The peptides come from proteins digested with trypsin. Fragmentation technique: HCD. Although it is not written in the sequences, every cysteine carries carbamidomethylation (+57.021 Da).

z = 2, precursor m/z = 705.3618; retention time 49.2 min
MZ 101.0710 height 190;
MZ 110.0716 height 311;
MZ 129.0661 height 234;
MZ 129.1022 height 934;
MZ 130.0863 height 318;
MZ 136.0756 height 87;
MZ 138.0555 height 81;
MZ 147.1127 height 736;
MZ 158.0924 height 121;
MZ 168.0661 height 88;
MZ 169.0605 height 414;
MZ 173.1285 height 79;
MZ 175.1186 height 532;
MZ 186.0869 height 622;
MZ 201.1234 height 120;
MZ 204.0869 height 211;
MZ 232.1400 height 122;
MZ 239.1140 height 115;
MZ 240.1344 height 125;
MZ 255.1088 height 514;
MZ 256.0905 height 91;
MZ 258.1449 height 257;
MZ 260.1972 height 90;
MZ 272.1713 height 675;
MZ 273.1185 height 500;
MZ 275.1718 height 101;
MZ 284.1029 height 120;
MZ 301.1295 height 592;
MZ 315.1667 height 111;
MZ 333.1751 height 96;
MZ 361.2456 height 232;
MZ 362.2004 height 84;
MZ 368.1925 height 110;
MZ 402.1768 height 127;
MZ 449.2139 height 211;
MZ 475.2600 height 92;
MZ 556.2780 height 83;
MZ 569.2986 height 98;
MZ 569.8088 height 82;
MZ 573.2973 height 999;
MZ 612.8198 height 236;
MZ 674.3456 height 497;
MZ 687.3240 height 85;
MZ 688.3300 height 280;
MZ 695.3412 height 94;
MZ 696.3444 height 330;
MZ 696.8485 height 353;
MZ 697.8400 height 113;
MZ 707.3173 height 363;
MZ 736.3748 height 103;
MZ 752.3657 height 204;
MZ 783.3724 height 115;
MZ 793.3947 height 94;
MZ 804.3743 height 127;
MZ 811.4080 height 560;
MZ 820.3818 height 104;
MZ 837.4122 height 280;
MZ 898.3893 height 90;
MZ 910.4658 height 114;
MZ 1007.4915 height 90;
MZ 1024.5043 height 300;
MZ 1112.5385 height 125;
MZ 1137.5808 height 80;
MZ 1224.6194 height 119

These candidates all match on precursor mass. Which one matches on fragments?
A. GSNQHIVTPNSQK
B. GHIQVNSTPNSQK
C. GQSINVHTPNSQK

C.

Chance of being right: 99%
Fragment matches:
101.0710	imm Q
110.0716	imm H
129.1022	y1-H2O
130.0863	y1-NH3
147.1127	y1
158.0924	a2
169.0605	b2-NH3
173.1285	internal SI-CO
186.0869	b2
201.1234	internal SI
239.1140	internal HT
255.1088	b3-H2O
256.0905	b3-NH3
258.1449	y2-NH3
273.1185	b3
275.1718	y2
315.1667	internal SIN
362.2004	y3
368.1925	b4-H2O
556.2780	y5-NH3
569.2986	y10(2+)
573.2973	y5
612.8198	y11(2+)
674.3456	y6
696.3444	precursor-H2O(2+)
696.8485	precursor-NH3(2+)
736.3748	b7
793.3947	y7-H2O
811.4080	y7
820.3818	b8-NH3
837.4122	b8
910.4658	y8
1007.4915	y9-NH3
1024.5043	y9
1137.5808	y10
1224.6194	y11